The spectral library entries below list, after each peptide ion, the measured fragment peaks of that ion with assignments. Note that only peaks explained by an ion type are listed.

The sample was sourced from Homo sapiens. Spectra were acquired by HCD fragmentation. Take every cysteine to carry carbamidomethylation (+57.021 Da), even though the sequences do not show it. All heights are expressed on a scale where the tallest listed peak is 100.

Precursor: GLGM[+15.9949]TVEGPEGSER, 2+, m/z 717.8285
860.37 / 100 (y8); 731.33 / 86 (y7); 1060.49 / 42 (y10); 959.44 / 34 (y9); 674.31 / 26 (y6)
228.13 / 19 (b3); 448.21 / 17 (y4); 842.36 / 14 (y8-H2O); 375.17 / 14 (b4); 557.28 / 13 (b6-H2O)
143.12 / 10 (a2); 175.12 / 10 (y1); 522.24 / 10 (y10-NH3++); 843.36 / 8 (y8-NH3); 205.06 / 5 (internal-GM[+15.9949])
412.22 / 5 (b5-CH4SO); 686.32 / 5 (b7-H2O); 458.20 / 4 (b5-H2O); 306.11 / 4 (internal-GM[+15.9949]T); 708.82 / 4 (precursor-H2O++)
288.10 / 3 (internal-GM[+15.9949]T-H2O); 623.77 / 3 (y12-H2O++); 714.30 / 3 (y7-NH3); 511.28 / 3 (b6-CH4SO); 391.19 / 3 (y3)
632.78 / 2 (y12++); 431.19 / 2 (y4-NH3); 171.11 / 2 (b2)
Assignment confidence: 0.99